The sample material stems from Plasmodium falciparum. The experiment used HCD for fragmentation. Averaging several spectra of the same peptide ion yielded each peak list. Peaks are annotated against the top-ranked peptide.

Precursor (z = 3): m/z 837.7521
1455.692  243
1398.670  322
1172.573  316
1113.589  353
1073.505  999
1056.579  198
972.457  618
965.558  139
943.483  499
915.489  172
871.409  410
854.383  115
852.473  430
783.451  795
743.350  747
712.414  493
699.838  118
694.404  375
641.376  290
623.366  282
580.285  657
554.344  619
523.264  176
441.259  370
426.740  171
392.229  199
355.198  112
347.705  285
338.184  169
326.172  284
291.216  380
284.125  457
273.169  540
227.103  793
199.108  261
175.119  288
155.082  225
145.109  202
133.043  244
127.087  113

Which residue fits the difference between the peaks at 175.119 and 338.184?
Gap of 163.065 observed, consistent with residue mass 163.063 for tyrosine (Y).

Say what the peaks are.
127.087 is int. GP-CO | 133.043 is imm(C(cam)) | 145.109 is tag ion | 155.082 is int. GP | 175.119 is y1 | 199.108 is int. PE-CO | 227.103 is int. PE | 273.169 is b1 | 284.125 is int. GPE | 326.172 is int. PEV | 338.184 is y2 | 441.259 is b3 | 523.264 is y4 | 554.344 is b4 | 580.285 is y5 | 623.366 is b5-H2O | 641.376 is b5 | 694.404 is b6-H2O | 699.838 is y12++ | 712.414 is b6 | 743.350 is y6 | 783.451 is b7 | 854.383 is y7-NH3 | 871.409 is y7 | 915.489 is a8 | 943.483 is b8 | 972.457 is y8 | 1073.505 is y9 | 1113.589 is b10 | 1172.573 is y10 | 1398.670 is y12 | 1455.692 is y13

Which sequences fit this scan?
[iTRAQ4plex]-QPALSAAC[Carbamidomethyl]LGPEVTTQYGGQYR (firm)

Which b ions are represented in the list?
b1, b3, b4, b5, b6, b7, b8 and b10.